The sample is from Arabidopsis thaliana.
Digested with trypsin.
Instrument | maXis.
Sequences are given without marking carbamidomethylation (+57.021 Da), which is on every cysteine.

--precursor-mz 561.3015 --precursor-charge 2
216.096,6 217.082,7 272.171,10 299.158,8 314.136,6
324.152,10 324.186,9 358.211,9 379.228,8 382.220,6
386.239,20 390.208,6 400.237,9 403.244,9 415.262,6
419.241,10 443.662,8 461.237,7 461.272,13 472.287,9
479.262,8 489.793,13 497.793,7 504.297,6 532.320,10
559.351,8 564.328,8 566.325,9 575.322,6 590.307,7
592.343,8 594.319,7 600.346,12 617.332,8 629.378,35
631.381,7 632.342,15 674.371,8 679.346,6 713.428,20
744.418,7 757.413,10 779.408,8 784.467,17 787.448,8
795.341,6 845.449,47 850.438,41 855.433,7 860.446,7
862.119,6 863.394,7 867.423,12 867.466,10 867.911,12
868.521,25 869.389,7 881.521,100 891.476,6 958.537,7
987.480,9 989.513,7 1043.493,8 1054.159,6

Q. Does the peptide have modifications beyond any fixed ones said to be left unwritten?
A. No, there is none to report.

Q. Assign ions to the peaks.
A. 272.171 (y2), 419.241 (y3), 532.320 (y4), 629.378 (y5), 845.449 (y7), 958.537 (y8), 850.438 (b7), 314.136 (int. SEP), 358.211 (int. PIF)

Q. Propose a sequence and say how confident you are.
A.
1. YLSEPIFPR | 0.99